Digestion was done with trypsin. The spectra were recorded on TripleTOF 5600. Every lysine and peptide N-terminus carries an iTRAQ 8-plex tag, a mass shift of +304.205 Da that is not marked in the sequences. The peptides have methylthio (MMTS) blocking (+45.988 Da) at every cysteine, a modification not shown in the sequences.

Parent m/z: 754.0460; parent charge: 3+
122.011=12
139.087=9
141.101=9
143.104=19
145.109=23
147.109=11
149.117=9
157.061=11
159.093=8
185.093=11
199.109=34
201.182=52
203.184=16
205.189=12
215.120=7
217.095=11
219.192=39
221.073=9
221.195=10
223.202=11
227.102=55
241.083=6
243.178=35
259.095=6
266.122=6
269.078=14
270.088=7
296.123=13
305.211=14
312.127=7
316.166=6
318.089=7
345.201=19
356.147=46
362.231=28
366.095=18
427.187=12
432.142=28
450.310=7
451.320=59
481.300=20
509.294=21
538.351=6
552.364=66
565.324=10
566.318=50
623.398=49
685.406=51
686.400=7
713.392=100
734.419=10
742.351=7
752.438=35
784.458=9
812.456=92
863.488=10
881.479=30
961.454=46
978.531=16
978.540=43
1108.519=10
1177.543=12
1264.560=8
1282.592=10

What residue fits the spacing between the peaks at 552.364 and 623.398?
The residue mass of alanine (A) is 71.037, which matches the gap of 71.034.

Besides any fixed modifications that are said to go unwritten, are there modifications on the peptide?
Modifications to report: none.

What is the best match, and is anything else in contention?
GFGFVCFSSPEEATK [99%]

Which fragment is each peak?
  227.102 internal PE
  305.211 intact tag
  362.231 b1+
  451.320 y1+
  481.300 a2+
  509.294 b2+
  552.364 y2+
  566.318 b3+
  623.398 y3+
  713.392 b4+
  734.419 y4-H2O+
  752.438 y4+
  784.458 a5+
  812.456 b5+
  863.488 y5-H2O+
  881.479 y5+
  961.454 b6+
  978.540 y6+
  1108.519 b7+
  1177.543 b8-H2O+
  1264.560 b9-H2O+
  1282.592 b9+

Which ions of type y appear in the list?
y1, y2, y3, y4, y5 and y6.